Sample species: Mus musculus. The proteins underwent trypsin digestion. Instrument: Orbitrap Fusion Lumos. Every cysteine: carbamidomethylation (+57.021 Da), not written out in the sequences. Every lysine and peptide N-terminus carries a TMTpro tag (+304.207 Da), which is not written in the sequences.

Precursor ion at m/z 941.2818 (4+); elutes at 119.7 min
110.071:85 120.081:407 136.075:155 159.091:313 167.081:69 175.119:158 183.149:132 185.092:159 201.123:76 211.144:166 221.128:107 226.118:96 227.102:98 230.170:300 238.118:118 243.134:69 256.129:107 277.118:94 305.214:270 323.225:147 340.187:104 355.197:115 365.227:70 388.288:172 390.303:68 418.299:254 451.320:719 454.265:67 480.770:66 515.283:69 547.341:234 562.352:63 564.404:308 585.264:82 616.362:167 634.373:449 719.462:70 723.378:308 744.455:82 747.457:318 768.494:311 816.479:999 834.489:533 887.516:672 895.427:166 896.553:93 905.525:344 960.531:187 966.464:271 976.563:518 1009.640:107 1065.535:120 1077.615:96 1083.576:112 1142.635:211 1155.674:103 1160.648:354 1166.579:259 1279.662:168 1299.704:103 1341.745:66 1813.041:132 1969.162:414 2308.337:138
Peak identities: 120.081: imm. F | 183.149: int(PL-CO) | 201.123: int(SL) | 211.144: int(PL) | 227.102: int(EP) | 243.134: int(LE) | 277.118: int(FE) | 305.214: cleaved tag | 340.187: int(EPL) | 390.303: a1+ | 418.299: b1+ | 451.320: y1+ | 547.341: b2+ | 564.404: y2+ | 616.362: b3-H2O+ | 634.373: b3+ | 719.462: a4+ | 744.455: int(PVKD) | 747.457: b4+ | 768.494: y4+ | 816.479: b5-H2O+ | 834.489: b5+ | 887.516: b6-H2O+ | 896.553: y5+ | 905.525: b6+ | 960.531: int(PVKDTD) | 976.563: b7+ | 1009.640: y6+ | 1077.615: b8+ | 1160.648: b9-H2O+ | 1969.162: y12+ | 2308.337: y15+
Peptide call: LESLSAATTFEPLEPVKDTDIQGFLK (confident)
Calculated mass: 3761.0960 Da; Precursor mass error: +0.5 ppm; Share of listed intensity explained: 66%; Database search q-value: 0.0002; Source protein: Nuclear pore complex protein Nup93 (Nup93, Q8BJ71); Precursor neutral mass: 3761.098 Da; Order not shown by the fragments: T9-E11, P12-E14, P15-D20, G23-F24